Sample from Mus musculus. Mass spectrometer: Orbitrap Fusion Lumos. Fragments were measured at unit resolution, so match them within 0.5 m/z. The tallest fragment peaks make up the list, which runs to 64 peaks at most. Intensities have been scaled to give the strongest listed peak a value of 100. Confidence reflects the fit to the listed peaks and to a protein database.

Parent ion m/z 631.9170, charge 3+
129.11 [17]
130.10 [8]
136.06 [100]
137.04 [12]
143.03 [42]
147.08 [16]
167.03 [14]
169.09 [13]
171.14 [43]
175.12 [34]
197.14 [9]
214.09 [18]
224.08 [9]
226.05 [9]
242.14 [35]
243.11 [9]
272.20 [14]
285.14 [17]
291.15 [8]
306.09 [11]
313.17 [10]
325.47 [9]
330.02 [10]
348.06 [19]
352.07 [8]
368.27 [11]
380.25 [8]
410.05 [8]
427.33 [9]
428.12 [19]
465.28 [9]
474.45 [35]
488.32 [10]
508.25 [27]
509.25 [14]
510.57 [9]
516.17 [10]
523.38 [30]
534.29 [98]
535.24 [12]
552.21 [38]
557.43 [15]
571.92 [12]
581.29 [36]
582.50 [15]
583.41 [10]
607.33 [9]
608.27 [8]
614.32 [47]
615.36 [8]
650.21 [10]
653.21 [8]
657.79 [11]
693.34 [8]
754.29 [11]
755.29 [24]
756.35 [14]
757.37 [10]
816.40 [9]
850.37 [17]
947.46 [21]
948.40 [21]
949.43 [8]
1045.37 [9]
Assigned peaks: 143.03 (a2); 171.14 (b2); 175.12 (y1); 214.09 (y3^2 or a3); 242.14 (b3); 291.15 (y5^2); 313.17 (b4); 427.33 (y3); 523.38 (y9^2); 581.29 (y5); 850.37 (y8-H3PO4); 947.46 (y9-H3PO4); 948.40 (y8); 949.43 (y8 13C); 1045.37 (y9)
Rank 1: VAAAAGSGPS[+79.9663]PPCS[+79.9663]PGHDR
Certainty: favoured, 70%
Runners-up: VAAAAGS[+79.9663]GPSPPCS[+79.9663]PGHDR (outside chance, 30%)
Too few site-determining ions to place the modification firmly.
Taxon: Mus musculus
Observed mass: 1892.729 Da